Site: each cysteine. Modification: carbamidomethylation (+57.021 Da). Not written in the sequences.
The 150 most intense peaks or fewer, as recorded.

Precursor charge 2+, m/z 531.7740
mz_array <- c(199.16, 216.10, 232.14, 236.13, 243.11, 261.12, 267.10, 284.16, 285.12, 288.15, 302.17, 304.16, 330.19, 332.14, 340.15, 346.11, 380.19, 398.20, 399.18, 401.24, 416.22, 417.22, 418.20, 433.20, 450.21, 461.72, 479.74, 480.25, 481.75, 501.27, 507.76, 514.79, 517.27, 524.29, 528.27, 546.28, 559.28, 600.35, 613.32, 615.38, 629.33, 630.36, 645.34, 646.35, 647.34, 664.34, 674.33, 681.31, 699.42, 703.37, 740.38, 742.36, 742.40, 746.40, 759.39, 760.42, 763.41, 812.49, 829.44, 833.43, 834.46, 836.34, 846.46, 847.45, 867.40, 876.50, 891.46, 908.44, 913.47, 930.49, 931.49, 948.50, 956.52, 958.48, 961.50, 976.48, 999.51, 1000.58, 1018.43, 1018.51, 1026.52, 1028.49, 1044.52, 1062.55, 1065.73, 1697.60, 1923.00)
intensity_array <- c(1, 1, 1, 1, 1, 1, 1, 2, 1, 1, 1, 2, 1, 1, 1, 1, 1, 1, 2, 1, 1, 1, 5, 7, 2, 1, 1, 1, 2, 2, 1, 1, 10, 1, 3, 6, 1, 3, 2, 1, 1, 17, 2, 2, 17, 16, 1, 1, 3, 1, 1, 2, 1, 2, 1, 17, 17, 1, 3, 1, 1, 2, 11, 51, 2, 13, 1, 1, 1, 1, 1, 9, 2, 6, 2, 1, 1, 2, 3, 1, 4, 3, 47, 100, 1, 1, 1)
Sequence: NTSLK[+86.0368]EER
Chance of being right: 90%
Modifications: hydroxyisobutyrylation on K5; Calculated monoisotopic mass: 1061.5353 Da; Error: -1.7 ppm; Explained intensity: 48%; Protein: Aldo-keto reductase family 1 member C21 (Akr1c21, Q91WR5); Location: 269-276; Residues whose order the peaks leave open: K5-E6, E7-R8
Fragment ions: 1062.55 (precursor); 847.45 (y6); 760.42 (y5); 647.34 (y4); 948.50 (y7); 829.44 (y6-H2O); 304.16 (y2); 613.32 (b5-NH3); 742.36 (b6-NH3); 284.16 (TSL-H2O internal); 629.33 (y4-H2O); 759.39 (b6); 302.17 (TSL internal); 742.40 (y5-H2O); 285.12 (b3-H2O); 416.22 (b4); 930.49 (y7-H2O); 216.10 (b2)

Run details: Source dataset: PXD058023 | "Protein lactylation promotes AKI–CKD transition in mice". Source species: Mus musculus. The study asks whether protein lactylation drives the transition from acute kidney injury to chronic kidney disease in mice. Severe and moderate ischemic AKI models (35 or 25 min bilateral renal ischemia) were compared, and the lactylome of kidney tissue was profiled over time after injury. Sample conditions: material: kidney. Digestion: trypsin. For these measurements the instrument was timsTOF Pro. Fragment m/z values are singly charged equivalents where a charge could be assigned, and as recorded otherwise.